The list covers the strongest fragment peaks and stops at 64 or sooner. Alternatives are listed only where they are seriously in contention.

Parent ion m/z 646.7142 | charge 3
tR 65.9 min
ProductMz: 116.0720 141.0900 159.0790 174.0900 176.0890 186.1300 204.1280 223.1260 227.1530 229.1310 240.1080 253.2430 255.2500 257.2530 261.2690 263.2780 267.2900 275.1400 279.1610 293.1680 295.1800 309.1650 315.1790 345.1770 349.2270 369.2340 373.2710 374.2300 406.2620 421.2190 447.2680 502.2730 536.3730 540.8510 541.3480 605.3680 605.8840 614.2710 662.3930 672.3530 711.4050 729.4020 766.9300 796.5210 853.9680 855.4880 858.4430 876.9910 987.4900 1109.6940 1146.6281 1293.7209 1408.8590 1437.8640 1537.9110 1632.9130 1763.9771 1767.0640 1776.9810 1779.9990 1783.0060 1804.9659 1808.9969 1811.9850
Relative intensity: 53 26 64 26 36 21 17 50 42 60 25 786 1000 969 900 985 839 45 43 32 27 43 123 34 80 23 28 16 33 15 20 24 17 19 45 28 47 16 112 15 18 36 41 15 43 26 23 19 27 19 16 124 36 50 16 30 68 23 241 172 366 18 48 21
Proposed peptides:
1. (+304.21)-TLK(+304.21)EENLQQAR (90%)
Molecular formula: C71[13C]14H146N20[15N]4O26
Calculated mass: 1937.1191 Da
Mass error: +0.9 ppm
Cleavages seen: 6 of 10
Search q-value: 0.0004
Measured neutral mass: 1937.121 Da
Peak labels:
y2-NH3+	229.13
b1+	406.26
y4+	502.27
b4++	540.85
b5++	605.37
b6++	662.39
y6+	729.40
y10++	766.93
y7+	858.44
y8+	987.49

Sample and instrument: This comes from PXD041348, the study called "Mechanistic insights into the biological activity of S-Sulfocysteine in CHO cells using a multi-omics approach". The sample is from Cricetulus griseus. Recorded for this sample: run type: fraction series; strain: CHO-K1 GS; material: cells; extract: tryptic peptides, high pH reversed-phase fraction; fraction: fraction 3. Digested with trypsin. The spectra were recorded on timsTOF Pro.